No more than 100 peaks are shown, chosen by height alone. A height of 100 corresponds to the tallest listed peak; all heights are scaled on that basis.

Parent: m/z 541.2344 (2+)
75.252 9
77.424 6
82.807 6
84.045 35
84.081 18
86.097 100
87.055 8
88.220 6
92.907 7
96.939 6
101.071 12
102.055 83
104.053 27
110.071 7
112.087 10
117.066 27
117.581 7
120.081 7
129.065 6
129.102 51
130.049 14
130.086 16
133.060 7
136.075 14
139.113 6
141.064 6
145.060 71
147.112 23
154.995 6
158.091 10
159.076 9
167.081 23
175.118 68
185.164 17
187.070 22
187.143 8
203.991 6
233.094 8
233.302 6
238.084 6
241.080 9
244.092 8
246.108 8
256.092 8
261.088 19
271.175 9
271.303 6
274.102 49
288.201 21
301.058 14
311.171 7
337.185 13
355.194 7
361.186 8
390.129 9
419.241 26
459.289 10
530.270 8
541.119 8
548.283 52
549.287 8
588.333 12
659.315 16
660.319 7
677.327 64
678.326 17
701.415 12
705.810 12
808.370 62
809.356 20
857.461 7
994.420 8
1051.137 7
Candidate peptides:
#1 SGEMEEMLR | 99%
Mods: none
Elemental formula: C42H72N12O17S2
Calculated mass: 1080.4580 Da
Error: -3.4 ppm
Matched intensity: 65%
Backbone bonds with an ion: 8 of 8
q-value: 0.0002
Protein: General secretion pathway protein F (gspF, A0A0K2GC48)
Location: 350-358
Measured neutral mass: 1080.454 Da
Peak annotations:
86.097 → imm. L/I
102.055 → imm. E
145.060 → b2
175.118 → y1
677.327 → y5
808.370 → y6
548.283 → y4
274.102 → b3
84.045 → imm. E-H2O
104.053 → imm. M
117.066 → a2
419.241 → y3
187.070 → int(GE)
288.201 → y2
261.088 → int(EM)
678.326 → y5 iso1
659.315 → y5-H2O
158.091 → y1-NH3
112.087 → imm. R-NH3
159.076 → int(GE-CO)
390.129 → int(EME)
271.175 → y2-NH3
549.287 → y4 iso1
256.092 → b3-H2O
233.094 → int(EM-CO)
246.108 → a3
994.420 → y8
530.270 → y4-H2O
660.319 → y5-H2O iso1

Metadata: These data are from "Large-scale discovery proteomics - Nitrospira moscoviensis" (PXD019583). The origin of the sample is Nitrospira moscoviensis. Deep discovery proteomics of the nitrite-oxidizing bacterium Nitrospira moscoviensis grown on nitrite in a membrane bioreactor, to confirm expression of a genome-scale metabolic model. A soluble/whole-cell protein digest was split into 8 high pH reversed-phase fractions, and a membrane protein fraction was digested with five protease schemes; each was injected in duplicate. Recorded for this sample: run type: fraction series; strain: M-1; genome: NZ_CP011801.1; material: cells; medium: NOB mineral salts medium with nitrite; setting: membrane bioreactor, steady state; extract: soluble protein fraction, high pH reversed-phase fractionated; fraction: high pH fraction 2. Protease: trypsin. Run on Q Exactive.